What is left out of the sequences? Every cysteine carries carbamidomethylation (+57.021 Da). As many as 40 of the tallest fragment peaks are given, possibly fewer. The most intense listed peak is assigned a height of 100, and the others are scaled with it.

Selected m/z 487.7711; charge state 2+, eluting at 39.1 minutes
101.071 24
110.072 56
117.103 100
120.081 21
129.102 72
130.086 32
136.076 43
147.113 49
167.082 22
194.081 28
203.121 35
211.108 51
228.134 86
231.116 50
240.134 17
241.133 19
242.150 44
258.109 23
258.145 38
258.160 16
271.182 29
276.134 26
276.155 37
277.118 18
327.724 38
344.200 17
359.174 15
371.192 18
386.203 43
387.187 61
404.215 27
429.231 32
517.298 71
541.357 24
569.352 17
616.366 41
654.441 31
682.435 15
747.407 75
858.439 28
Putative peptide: VQMVLQEK
Estimated probability: 0.99
Competing matches: none found
PTMs: none
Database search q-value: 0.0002
From protein: Nesprin-2 (Syne2, Q6ZWQ0)
Species: Mus musculus
Precursor neutral mass: 973.528 Da
Order not fixed by the main ion series: V1-Q2
Ions assigned:
101.071,immonium Q
129.102,y1-H2O+
130.086,y1-NH3+
147.113,y1+
203.121,int MV-CO
211.108,b2-NH3+
228.134,b2+
231.116,int MV
242.150,int LQ
258.109,int QE
258.145,y2-H2O+
276.155,y2+
344.200,int MVL
359.174,b3+
371.192,int LQE
386.203,y3-H2O+
387.187,y3-NH3+
404.215,y3+
429.231,y7-H2O++
517.298,y4+
616.366,y5+
747.407,y6+
858.439,y7-NH3+

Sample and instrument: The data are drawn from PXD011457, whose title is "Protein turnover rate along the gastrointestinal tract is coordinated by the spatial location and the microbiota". The sample was prepared from Mus musculus. Sample conditions: fraction: SAX fraction pH 11. Enzymatic digestion was performed using trypsin. Fragmentation method: HCD.